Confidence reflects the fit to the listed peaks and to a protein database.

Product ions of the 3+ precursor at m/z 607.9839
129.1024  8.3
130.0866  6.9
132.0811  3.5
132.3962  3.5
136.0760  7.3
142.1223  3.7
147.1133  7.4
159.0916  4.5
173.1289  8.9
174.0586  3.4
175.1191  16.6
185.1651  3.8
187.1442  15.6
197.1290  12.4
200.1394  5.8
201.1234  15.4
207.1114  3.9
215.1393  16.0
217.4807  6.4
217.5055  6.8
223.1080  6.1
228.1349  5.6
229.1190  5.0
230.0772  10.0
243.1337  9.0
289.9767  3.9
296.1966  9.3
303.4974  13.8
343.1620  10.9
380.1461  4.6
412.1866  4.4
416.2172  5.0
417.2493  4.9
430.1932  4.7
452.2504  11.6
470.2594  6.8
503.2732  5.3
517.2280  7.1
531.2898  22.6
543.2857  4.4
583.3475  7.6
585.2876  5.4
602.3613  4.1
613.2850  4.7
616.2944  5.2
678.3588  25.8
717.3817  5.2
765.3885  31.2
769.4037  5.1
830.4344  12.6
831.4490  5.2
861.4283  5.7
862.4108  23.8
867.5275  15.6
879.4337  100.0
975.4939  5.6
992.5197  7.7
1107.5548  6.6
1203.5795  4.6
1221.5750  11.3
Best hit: ITVSSINDINSFNLER [almost certain, 99%]
Mods: none | Chemical formula: C78H128N22O28 | Theoretical neutral mass: 1820.9268 Da | Precursor error: +1.7 ppm | Share of listed intensity explained: 69% | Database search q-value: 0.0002 | Observed mass: 1820.930 Da | Residues whose order the peaks leave open: I1-T2, V3-I6, L14-E15
Ions assigned:
129.1024  8.3 (unassigned)
130.0866  6.9 (unassigned)
132.0811  3.5 (unassigned)
132.3962  3.5 (unassigned)
136.0760  7.3 (unassigned)
142.1223  3.7 (unassigned)
147.1133  7.4 (unassigned)
159.0916  4.5 (unassigned)
173.1289  8.9 (int TV-CO)
174.0586  3.4 (unassigned)
175.1191  16.6 (y1)
185.1651  3.8 (unassigned)
187.1442  15.6 (a2)
197.1290  12.4 (b2-H2O)
200.1394  5.8 (int IN-CO)
201.1234  15.4 (int TV)
207.1114  3.9 (unassigned)
215.1393  16.0 (b2)
217.4807  6.4 (unassigned)
217.5055  6.8 (unassigned)
223.1080  6.1 (unassigned)
228.1349  5.6 (int IN)
229.1190  5.0 (int DI)
230.0772  10.0 (int ND)
243.1337  9.0 (int LE)
289.9767  3.9 (unassigned)
296.1966  9.3 (b3-H2O)
303.4974  13.8 (unassigned)
343.1620  10.9 (int IND)
380.1461  4.6 (unassigned)
412.1866  4.4 (unassigned)
416.2172  5.0 (unassigned)
417.2493  4.9 (y3)
430.1932  4.7 (int SIND)
452.2504  11.6 (unassigned)
470.2594  6.8 (b5-H2O)
503.2732  5.3 (unassigned)
517.2280  7.1 (unassigned)
531.2898  22.6 (y4)
543.2857  4.4 (unassigned)
583.3475  7.6 (b6-H2O)
585.2876  5.4 (unassigned)
602.3613  4.1 (unassigned)
613.2850  4.7 (unassigned)
616.2944  5.2 (unassigned)
678.3588  25.8 (y5)
717.3817  5.2 (unassigned)
765.3885  31.2 (y6)
769.4037  5.1 (unassigned)
830.4344  12.6 (b8)
831.4490  5.2 (unassigned)
861.4283  5.7 (y7-H2O)
862.4108  23.8 (y7-NH3)
867.5275  15.6 (unassigned)
879.4337  100.0 (y7)
975.4939  5.6 (y8-NH3)
992.5197  7.7 (y8)
1107.5548  6.6 (y9)
1203.5795  4.6 (y10-H2O)
1221.5750  11.3 (y10)

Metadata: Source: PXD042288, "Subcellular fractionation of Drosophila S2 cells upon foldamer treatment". Sample: Drosophila melanogaster. Recorded for this sample: material: cultured cells; medium: Schneider's Drosophila medium; time: 48 h. Digestion of the proteins employed trypsin. Setup: Q Exactive HF, HCD.